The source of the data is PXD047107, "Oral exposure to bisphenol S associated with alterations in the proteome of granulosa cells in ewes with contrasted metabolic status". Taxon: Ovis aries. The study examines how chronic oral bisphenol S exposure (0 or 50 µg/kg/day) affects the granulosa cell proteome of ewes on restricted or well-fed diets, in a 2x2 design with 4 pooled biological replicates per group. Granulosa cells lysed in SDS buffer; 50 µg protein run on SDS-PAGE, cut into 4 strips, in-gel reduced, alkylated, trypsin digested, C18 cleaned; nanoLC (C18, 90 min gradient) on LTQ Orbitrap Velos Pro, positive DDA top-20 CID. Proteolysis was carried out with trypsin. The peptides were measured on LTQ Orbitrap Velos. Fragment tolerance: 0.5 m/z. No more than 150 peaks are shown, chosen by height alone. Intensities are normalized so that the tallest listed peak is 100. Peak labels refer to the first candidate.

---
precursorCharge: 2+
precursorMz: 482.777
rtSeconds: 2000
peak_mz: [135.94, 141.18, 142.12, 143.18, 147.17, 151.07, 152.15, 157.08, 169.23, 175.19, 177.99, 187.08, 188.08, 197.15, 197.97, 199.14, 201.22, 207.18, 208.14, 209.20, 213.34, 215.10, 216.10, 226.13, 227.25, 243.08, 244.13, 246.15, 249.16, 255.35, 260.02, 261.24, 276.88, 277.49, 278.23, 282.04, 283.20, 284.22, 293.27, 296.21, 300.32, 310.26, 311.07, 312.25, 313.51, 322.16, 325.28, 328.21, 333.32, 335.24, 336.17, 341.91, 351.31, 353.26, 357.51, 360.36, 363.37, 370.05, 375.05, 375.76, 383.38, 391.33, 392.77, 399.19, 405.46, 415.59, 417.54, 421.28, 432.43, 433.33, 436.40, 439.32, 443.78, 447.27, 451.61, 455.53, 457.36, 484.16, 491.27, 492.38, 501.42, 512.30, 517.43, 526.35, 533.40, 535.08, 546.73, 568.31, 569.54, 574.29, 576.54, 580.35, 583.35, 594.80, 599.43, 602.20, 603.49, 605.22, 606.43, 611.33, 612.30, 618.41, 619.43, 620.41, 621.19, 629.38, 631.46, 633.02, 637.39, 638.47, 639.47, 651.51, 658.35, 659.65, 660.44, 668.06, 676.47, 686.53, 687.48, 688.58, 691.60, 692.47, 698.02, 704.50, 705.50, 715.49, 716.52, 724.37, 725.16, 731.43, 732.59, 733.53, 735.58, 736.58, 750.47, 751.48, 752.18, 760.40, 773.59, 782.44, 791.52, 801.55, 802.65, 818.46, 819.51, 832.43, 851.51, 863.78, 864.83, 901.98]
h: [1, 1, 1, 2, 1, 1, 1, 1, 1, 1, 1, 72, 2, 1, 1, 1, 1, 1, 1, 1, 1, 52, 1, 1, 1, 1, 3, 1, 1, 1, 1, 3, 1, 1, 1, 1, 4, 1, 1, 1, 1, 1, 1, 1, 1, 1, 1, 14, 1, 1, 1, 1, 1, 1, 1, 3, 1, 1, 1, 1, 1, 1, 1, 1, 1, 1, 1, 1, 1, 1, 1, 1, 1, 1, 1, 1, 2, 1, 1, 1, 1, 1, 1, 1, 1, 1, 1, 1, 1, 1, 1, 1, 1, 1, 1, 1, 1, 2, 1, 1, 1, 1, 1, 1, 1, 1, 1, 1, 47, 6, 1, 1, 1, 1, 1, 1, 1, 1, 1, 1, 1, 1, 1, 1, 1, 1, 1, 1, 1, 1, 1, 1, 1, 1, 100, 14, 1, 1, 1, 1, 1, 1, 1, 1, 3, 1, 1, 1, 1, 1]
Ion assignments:
  261.24 y2
  360.36 y3
  637.39 y5
  750.47 y6
  215.10 b2
  328.21 b3
  605.22 b5
  244.13 y2-NH3
  187.08 a2
  638.47 y5 13C
  751.48 y6 13C
Call: TLIYNVNK, probability 99%
Modifications: none; Bonds covered: 4 of 7; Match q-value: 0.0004; Precursor neutral mass: 963.539 Da; Order not shown by the fragments: T1-L2, Y4-N5, N7-K8